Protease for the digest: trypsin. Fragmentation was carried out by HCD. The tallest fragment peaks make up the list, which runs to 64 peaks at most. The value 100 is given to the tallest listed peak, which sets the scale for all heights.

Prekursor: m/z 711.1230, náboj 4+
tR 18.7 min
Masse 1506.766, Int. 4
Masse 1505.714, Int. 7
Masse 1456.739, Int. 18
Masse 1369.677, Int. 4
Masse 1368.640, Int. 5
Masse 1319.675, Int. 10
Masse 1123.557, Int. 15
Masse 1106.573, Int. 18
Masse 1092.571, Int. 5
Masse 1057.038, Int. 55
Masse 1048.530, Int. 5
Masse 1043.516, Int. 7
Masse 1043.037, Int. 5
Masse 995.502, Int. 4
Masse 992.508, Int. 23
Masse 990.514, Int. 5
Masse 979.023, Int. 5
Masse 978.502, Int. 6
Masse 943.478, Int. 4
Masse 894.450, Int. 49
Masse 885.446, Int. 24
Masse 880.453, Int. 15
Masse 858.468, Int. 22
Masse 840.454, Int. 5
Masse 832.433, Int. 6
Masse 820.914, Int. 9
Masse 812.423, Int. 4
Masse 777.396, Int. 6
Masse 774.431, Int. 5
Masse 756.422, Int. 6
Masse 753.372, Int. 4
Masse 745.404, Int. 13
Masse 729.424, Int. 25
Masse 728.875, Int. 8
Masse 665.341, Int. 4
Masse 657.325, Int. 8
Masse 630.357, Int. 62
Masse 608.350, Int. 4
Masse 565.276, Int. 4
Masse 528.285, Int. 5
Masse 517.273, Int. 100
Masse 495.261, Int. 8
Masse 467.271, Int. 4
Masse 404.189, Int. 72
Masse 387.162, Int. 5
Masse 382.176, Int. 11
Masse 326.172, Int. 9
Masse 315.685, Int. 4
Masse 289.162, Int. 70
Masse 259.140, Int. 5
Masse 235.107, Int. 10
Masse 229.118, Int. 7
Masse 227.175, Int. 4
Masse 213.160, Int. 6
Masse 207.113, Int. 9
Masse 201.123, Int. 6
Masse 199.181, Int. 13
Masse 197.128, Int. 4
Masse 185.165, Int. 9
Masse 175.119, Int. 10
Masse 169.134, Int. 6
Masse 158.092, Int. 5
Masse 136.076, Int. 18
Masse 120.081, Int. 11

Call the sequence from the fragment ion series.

The uncharged mass of the precursor at m/z 711.1230 (4+) is 2840.463 Da.

y series from the C-terminal end, starting value H2O + H+ (19.018):
y1 175.119: +156.101 = R
y(n) 289.162: +114.043 = possibly N, or G + G
y(n) 404.189: +115.027 = D
y(n) 517.273: +113.084 = L/I
y(n) 630.357: +113.084 = L/I
y(n) 729.424: +99.067 = V
y(n) 858.468: +129.044 = E
Whole peptide (MH+) minus the last y ion: 1983.00 = residues not identified by this step

b series, N-terminal end first, starting from the mass of a proton (1.007):
b2 235.107: +234.100 = tentatively A + Y, or F + S, or H + P, order unknown
b3 382.176: +147.069 = F
b4 495.261: +113.085 = L/I
b5 608.350: +113.089 = L/I
b6 745.404: +137.054 = H
b7 832.433: +87.029 = S
b8 995.502: +163.069 = Y
b9 1123.557: +128.055 = Q
b11 1319.675: +196.118 = tentatively P + V, order unknown
b12 1456.739: +137.064 = H

Given the precursor mass, the b ion at 1456.739 and the y ion at 858.468 break bonds that are 527.27 apart: residues not identified by this step

Together the steps give <234.100>FLLHSYQ<196.118>H<527.27>EVLLD<114.043>R, with each open stretch written as its mass. Leu and Ile weigh the same, so both are written L.

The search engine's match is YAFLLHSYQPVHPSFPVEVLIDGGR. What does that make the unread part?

234.100 = YA (calculated 234.100)
196.118 = PV (calculated 196.121)
527.27 = PSFPV (calculated 527.274)
114.043 = GG (calculated 114.043)
Whole peptide: calculated 2840.465 Da, measured 2840.463.

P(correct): 0.99
Annotation:
120.081 imm F
136.076 imm Y
158.092 y1-NH3
169.134 int. PV-CO
175.119 y1
185.165 int. VL-CO
197.128 int. PV
199.181 int. LL-CO
201.123 int. VE-CO
207.113 a2
213.160 int. VL
227.175 int. LL
229.118 int. VE
235.107 b2
259.140 y5++
289.162 y3
315.685 y6++
326.172 int. PVE
382.176 b3
387.162 y4-NH3
404.189 y4
495.261 b4
517.273 y5
528.285 int. PSFPV
608.350 b5
630.357 y6
657.325 int. PSFPVE
665.341 int. PVHPSF
728.875 b12++
729.424 y7
745.404 b6
777.396 b13++
820.914 b14++
832.433 b7
840.454 y8-H2O
858.468 y8
885.446 b15-H2O++
894.450 b15++
992.508 b17++
995.502 b8
1057.038 b18++
1106.573 b19++
1123.557 b9
1319.675 b11
1456.739 b12